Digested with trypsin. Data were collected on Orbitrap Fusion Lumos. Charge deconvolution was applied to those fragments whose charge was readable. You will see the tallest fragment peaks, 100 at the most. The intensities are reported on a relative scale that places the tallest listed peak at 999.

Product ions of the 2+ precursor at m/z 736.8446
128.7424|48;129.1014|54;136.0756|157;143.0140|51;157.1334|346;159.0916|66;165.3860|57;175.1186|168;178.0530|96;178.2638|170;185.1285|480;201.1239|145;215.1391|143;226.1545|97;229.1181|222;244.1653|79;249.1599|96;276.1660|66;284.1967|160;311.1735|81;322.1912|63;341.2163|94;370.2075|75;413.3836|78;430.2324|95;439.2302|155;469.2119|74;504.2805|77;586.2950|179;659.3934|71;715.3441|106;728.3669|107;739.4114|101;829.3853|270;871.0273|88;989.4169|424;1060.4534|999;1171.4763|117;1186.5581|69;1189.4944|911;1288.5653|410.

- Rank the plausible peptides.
  ALVEAC[Carbamidomethyl]NEFYTR
Confidence: secure

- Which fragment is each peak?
  y_1 (175.1186), y_2 (276.1660), y_3 (439.2302), y_4 (586.2950), y_5 (715.3441), y_6 (829.3853), y_7 (989.4169), y_8 (1060.4534), y_9 (1189.4944), y_10 (1288.5653), b_2 (185.1285), b_3 (284.1967), y_9-H2O (1171.4763), a_2 (157.1334), int(VE-CO) (201.1239), int(VE) (229.1181), imm. Y (136.0756)

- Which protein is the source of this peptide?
  Poly [ADP-ribose] polymerase 2 (Parp2, O88554), residues 273 to 284.

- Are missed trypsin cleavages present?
  None.